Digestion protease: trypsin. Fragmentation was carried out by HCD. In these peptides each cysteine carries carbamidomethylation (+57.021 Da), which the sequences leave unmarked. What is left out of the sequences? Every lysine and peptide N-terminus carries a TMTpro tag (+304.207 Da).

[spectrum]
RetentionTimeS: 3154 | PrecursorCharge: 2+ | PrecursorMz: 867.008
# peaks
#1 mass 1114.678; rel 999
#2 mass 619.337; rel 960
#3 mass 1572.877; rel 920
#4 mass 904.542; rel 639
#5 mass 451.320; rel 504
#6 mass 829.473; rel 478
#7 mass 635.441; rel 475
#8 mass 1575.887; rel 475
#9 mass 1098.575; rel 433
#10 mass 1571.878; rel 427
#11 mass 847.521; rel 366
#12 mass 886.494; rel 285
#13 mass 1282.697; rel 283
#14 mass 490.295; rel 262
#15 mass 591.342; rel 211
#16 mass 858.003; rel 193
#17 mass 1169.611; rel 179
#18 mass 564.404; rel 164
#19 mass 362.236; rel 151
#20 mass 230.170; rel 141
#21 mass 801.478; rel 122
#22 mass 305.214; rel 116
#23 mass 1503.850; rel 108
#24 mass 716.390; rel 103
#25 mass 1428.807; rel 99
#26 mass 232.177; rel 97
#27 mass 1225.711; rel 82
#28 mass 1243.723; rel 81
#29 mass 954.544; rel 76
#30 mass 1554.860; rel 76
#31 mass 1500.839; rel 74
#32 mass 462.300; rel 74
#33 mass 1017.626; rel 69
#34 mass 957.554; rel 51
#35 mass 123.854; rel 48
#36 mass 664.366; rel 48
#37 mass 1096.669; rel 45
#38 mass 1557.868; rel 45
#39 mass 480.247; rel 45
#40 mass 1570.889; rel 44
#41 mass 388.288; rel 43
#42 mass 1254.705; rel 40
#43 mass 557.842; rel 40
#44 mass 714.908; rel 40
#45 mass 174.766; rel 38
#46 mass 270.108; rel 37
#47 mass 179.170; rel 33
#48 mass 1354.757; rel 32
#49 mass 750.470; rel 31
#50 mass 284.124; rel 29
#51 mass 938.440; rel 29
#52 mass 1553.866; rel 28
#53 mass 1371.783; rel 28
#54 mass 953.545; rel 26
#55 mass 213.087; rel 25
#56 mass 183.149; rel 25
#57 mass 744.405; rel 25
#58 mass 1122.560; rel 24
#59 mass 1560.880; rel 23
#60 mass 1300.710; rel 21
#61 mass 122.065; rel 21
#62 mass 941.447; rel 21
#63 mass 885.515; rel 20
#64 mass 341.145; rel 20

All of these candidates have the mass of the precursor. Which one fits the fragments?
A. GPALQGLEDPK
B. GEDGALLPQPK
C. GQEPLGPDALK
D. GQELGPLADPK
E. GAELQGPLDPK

Choose C, GQEPLGPDALK.

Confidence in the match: confident
Interpreted peaks: 451.320 (y1), 564.404 (y2), 635.441 (y3), 750.470 (y4), 847.521 (y5), 904.542 (y6), 1017.626 (y7), 1114.678 (y8), 557.842 (y8²⁺), 1243.723 (y9), 1371.783 (y10), 362.236 (b1), 490.295 (b2), 619.337 (b3), 716.390 (b4), 829.473 (b5), 886.494 (b6), 1098.575 (b8), 1169.611 (b9), 1282.697 (b10), 1096.669 (y8-H2O), 1225.711 (y9-H2O), 1354.757 (y10-NH3), 462.300 (a2), 591.342 (a3), 801.478 (a5), 1254.705 (a10), 858.003 (precursor-H2O²⁺), 213.087 (PD internal), 270.108 (GPD internal), 284.124 (PDA internal), 341.145 (GPDA internal), 480.247 (PLGPD internal), 305.214 (whole tag)